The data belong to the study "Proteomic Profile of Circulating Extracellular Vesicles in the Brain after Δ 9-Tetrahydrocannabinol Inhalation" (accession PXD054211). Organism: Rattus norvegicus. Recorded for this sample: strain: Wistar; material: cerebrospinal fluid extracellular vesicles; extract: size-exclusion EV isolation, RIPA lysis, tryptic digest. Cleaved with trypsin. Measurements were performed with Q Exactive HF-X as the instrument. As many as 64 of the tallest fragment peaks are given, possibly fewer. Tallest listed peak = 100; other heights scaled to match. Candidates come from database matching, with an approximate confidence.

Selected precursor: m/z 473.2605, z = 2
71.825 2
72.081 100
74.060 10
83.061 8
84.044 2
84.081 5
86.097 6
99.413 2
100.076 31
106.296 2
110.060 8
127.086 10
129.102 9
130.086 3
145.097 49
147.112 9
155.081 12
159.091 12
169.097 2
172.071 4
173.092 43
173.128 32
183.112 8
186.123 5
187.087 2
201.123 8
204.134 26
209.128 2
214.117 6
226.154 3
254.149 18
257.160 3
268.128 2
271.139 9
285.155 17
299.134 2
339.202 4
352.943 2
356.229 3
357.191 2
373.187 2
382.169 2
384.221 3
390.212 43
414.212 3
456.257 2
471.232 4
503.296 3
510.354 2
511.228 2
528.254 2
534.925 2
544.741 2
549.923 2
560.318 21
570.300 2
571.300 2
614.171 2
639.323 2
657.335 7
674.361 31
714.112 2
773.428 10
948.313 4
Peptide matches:
* ATVNGLWGK | 99%
Theoretical neutral mass: 944.5080 Da; Precursor mass error: -1.6 ppm; Explained intensity: 82%; Backbone bonds with an ion: 7 of 8; Precursor neutral mass: 944.506 Da
Identified fragments: 72.081: imm(V), 74.060: imm(T), 84.081: imm(K-NH3), 86.097: imm(L/I), 129.102: y1-H2O+, 130.086: y1-NH3+, 145.097: a2+, 147.112: y1+, 155.081: b2-H2O+, 159.091: imm(W), 172.071: int NG, 173.092: b2+, 173.128: int TV-CO, 183.112: int TV-H2O, 186.123: y2-H2O+, 201.123: int TV, 204.134: y2+, 214.117: int VN, 254.149: b3-H2O+, 271.139: int VNG, 285.155: int NGL, 357.191: int GLW, 373.187: y3-NH3+, 384.221: int VNGL, 390.212: y3+, 414.212: int GLWG, 471.232: int NGLW, 503.296: y4+, 560.318: y5+, 657.335: y6-NH3+, 674.361: y6+, 773.428: y7+